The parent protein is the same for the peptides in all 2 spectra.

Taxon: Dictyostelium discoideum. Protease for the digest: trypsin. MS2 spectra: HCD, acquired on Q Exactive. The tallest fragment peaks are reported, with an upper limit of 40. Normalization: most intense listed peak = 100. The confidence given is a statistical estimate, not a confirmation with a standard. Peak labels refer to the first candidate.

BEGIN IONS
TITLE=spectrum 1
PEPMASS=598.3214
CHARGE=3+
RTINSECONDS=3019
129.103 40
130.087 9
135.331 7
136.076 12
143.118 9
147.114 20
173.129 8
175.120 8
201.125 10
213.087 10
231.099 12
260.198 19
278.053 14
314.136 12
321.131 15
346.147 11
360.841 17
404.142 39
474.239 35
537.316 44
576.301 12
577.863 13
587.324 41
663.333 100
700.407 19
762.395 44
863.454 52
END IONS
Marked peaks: 147.114 (y1) | 260.198 (y2) | 576.301 (y5) | 663.333 (y6) | 762.395 (y7) | 863.454 (y8) | 474.239 (b4) | 587.324 (b5) | 700.407 (b6) | 129.103 (y1-H2O) | 130.087 (y1-NH3) | 173.129 (TV-CO internal) | 201.125 (TV internal) | 213.087 (TE-H2O internal) | 231.099 (TE internal) | 346.147 (MVD internal) | 404.142 (SSND internal)
Proposed peptide: KMVDILTETVSSNDLK
P(correct): 0.99

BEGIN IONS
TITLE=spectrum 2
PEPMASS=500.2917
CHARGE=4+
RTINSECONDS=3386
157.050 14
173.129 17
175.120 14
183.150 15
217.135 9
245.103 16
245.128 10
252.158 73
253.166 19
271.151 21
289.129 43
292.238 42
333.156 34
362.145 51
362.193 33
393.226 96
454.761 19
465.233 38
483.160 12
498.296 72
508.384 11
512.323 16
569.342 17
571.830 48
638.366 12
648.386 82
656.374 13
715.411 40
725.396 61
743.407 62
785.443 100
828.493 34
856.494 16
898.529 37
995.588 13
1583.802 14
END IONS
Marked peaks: 175.120 (y1) | 648.386 (y5) | 785.443 (y6) | 393.226 (y6^2) | 898.529 (y7) | 995.588 (y8) | 498.296 (y8^2) | 571.830 (y9^2) | 715.411 (y12^2) | 512.323 (b4) | 569.342 (b5) | 656.374 (b6) | 743.407 (b7) | 856.494 (b8) | 253.166 (b2-NH3) | 638.366 (b6-H2O) | 725.396 (b7-H2O) | 828.493 (a8) | 217.135 (FP-CO internal) | 245.128 (FP internal)
Proposed peptide: IRIEGSSIFPIHNVFIR
P(correct): 0.99

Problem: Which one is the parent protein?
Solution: Small ribosomal subunit protein eS1 (rps3a, Q54ZW5).

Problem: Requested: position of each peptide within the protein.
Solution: KMVDILTETVSSNDLK (166-181), IRIEGSSIFPIHNVFIR (210-226).

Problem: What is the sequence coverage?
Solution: The peptides cover 33 of the 273 residues, i.e. 12%.